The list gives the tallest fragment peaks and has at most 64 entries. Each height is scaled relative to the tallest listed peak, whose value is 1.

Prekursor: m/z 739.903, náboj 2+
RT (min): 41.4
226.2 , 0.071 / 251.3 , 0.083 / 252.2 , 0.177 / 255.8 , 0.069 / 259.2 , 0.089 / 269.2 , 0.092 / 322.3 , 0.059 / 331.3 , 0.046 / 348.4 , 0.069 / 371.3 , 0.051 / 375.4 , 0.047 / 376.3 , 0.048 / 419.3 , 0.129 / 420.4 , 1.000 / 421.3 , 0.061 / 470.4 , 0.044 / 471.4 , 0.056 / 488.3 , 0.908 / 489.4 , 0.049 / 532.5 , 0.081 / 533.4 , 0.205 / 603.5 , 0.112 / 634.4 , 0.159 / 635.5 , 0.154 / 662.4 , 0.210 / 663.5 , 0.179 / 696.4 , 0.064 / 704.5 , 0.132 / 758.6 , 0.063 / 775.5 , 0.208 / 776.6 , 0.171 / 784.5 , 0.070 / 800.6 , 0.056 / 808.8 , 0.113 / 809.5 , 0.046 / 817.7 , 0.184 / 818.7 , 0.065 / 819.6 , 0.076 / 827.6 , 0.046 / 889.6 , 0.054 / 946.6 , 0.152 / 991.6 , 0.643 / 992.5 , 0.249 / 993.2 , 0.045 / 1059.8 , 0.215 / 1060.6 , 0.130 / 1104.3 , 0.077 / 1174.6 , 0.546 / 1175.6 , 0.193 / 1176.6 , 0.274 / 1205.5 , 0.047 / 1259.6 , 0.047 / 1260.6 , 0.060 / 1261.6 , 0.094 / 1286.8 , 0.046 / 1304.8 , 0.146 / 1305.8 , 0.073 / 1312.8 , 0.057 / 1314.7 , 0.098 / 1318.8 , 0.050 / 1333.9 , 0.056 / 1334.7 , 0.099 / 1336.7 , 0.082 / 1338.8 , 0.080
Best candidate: [+304.2054]-DLELTDLAER
Conf.: 99%
PTMs: an iTRAQ 8-plex tag on the N-terminus
Calculated mass: 1477.7931 Da
Explained intensity: 56%
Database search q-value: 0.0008
Protein: Neurofascin (Nfasc, P97685)
Precursor neutral mass: 1477.791 Da
Annotation: 375.4 [y(3)]; 420.4 [b(1)]; 421.3 [b(1) isotope]; 470.4 [y(4)-H2O]; 471.4 [y(4)-NH3]; 488.3 [y(4)]; 489.4 [y(4) isotope]; 533.4 [b(2)]; 603.5 [y(5)]; 634.4 [a(3)]; 662.4 [b(3)]; 704.5 [y(6)]; 775.5 [b(4)]; 800.6 [y(7)-NH3]; 817.7 [y(7)]; 818.7 [y(7) isotope]; 946.6 [y(8)]; 991.6 [b(6)]; 992.5 [b(6) isotope]; 1059.8 [y(9)]; 1060.6 [y(9) isotope]; 1286.8 [b(9)-H2O]; 1304.8 [b(9)]; 1305.8 [b(9) isotope]

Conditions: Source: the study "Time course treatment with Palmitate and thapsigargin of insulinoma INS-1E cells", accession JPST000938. The origin of the sample is Rattus rattus. Cleaved with trypsin. MS instrument: LTQ Orbitrap Velos | fragmentation: CID. The fragment scans are low resolution (about ±0.5 m/z).